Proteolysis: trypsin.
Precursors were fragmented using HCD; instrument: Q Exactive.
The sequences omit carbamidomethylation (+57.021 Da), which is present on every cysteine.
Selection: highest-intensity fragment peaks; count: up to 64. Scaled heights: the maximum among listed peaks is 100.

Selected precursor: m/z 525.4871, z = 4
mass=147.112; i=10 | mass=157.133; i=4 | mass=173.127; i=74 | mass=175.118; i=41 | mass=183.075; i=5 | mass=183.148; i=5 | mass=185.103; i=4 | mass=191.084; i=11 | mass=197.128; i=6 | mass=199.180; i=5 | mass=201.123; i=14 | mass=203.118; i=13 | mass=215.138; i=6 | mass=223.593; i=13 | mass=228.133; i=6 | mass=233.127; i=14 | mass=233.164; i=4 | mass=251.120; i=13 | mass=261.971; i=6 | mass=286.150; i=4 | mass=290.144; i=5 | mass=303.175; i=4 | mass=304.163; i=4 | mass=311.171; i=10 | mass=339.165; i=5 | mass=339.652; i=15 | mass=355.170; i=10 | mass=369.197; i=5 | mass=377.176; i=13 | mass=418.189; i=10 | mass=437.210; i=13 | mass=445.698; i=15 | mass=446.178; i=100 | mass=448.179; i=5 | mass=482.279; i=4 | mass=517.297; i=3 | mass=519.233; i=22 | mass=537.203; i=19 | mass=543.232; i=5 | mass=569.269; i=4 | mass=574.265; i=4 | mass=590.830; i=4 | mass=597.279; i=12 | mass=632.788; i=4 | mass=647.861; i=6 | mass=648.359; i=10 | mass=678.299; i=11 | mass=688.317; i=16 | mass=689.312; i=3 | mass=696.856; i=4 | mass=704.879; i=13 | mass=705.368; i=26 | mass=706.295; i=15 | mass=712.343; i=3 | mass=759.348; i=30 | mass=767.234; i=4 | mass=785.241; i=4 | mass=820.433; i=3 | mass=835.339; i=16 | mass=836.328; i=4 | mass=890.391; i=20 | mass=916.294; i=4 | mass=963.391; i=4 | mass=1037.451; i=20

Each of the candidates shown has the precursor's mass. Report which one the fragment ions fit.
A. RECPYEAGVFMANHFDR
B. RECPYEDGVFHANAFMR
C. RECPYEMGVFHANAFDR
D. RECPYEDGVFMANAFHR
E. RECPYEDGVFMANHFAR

Choice A, RECPYEAGVFMANHFDR.

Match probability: 0.99
Ion assignments: 175.118 (y1), 290.144 (y2), 437.210 (y3), 574.265 (y4), 688.317 (y5), 759.348 (y6), 890.391 (y7), 445.698 (y7^2+), 1037.451 (y8), 519.233 (y8^2+), 597.279 (y10^2+), 632.788 (y11^2+), 286.150 (b2), 446.178 (b3), 223.593 (b3^2+), 543.232 (b4), 706.295 (b5), 835.339 (b6), 963.391 (b8), 418.189 (a3), 678.299 (a5), 228.133 (internal-AGV), 304.163 (internal-GVF)